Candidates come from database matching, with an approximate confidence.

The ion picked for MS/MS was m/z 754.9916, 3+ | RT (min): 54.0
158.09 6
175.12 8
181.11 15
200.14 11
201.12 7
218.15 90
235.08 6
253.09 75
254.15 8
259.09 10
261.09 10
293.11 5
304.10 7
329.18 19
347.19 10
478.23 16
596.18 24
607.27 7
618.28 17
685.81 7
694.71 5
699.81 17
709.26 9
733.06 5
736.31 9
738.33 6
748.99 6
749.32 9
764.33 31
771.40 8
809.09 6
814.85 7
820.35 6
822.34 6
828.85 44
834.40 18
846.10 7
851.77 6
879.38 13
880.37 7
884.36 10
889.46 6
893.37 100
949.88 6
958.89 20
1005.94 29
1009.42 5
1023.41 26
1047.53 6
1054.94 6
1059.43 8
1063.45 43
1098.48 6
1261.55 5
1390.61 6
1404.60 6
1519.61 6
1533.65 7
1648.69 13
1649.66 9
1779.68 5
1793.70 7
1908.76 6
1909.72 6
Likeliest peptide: HDC(+125.05)DLLREQYEEEMEAK
Posterior probability: 99%
Not ruled out: none close
Calculated monoisotopic mass: 2261.9569 Da
Bond coverage: 12 of 16
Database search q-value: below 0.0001
Precursor neutral mass: 2261.953 Da
Order not shown by the fragments: C3-D4, R7-Q9, A16-K17
Fragment ions:
158.09 6 ?
175.12 8 ?
181.11 15 ?
200.14 11 y_2-H2O
201.12 7 y_2-NH3
218.15 90 y_2
235.08 6 b_2-H2O
253.09 75 b_2
254.15 8 ?
259.09 10 int. EE
261.09 10 int. EM
293.11 5 int. YE
304.10 7 ?
329.18 19 y_3-H2O
347.19 10 y_3
478.23 16 y_4
596.18 24 b_4
607.27 7 y_5
618.28 17 b_9++
685.81 7 ?
694.71 5 ?
699.81 17 b_10++
709.26 9 b_5
733.06 5 ?
736.31 9 y_6
738.33 6 ?
748.99 6 parent-H2O+++
749.32 9 parent-NH3+++
764.33 31 b_11++
771.40 8 ?
809.09 6 ?
814.85 7 ?
820.35 6 ?
822.34 6 b_6
828.85 44 b_12++
834.40 18 y_13++
846.10 7 ?
851.77 6 ?
879.38 13 ?
880.37 7 ?
884.36 10 ?
889.46 6 ?
893.37 100 b_13++
949.88 6 b_14-H2O++
958.89 20 b_14++
1005.94 29 y_15++
1009.42 5 ?
1023.41 26 b_15++
1047.53 6 ?
1054.94 6 y_16-NH3++
1059.43 8 ?
1063.45 43 y_16++
1098.48 6 ?
1261.55 5 ?
1390.61 6 ?
1404.60 6 ?
1519.61 6 ?
1533.65 7 ?
1648.69 13 ?
1649.66 9 ?
1779.68 5 ?
1793.70 7 ?
1908.76 6 ?
1909.72 6 ?

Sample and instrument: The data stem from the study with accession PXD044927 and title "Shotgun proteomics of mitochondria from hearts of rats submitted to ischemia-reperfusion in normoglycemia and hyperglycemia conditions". This sample is of Rattus norvegicus origin. Conditions of this sample: material: cardiac mitochondria; treatment: ex vivo ischemia-reperfusion; medium: hyperglycemic Krebs-Henseleit buffer. The peptides come from proteins digested with trypsin. The data come from Q Exactive HF.